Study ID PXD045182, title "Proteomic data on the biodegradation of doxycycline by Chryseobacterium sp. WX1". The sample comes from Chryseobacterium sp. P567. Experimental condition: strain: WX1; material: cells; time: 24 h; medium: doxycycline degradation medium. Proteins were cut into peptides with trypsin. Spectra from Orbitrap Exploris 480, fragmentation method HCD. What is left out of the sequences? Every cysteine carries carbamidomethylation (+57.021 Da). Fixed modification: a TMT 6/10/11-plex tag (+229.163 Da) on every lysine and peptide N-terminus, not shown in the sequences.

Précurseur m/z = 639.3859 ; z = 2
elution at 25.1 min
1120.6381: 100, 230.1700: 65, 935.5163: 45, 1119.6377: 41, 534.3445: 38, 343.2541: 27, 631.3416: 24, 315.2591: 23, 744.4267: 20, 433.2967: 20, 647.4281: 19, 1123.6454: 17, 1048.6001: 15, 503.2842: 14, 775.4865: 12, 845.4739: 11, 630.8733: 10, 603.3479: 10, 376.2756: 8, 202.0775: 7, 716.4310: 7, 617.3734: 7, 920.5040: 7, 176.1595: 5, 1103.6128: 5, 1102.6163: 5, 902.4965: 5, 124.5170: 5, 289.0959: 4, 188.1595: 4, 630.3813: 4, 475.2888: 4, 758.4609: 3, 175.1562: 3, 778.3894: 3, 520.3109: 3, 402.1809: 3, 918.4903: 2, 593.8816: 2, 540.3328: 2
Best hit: ICQITGK (confidence 99%)
Modifications: only the fixed ones | Chemical formula: C50[13C]8H102N12[15N]2O15S | Theoretical neutral mass: 1276.7579 Da | Mass error: -0.5 ppm | Share of listed intensity explained: 62% | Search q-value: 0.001
Ion assignments:
m/z 230.1700: whole tag
m/z 289.0959: CQ internal
m/z 315.2591: a(1)
m/z 343.2541: b(1)
m/z 376.2756: y(1)
m/z 402.1809: CQI internal
m/z 433.2967: y(2)
m/z 475.2888: a(2)
m/z 503.2842: b(2)
m/z 534.3445: y(3)
m/z 603.3479: a(3)
m/z 630.3813: parent-H2O++
m/z 630.8733: parent-NH3++
m/z 631.3416: b(3)
m/z 647.4281: y(4)
m/z 716.4310: a(4)
m/z 744.4267: b(4)
m/z 758.4609: y(5)-NH3
m/z 775.4865: y(5)
m/z 845.4739: b(5)
m/z 902.4965: b(6)
m/z 918.4903: y(6)-NH3
m/z 935.5163: y(6)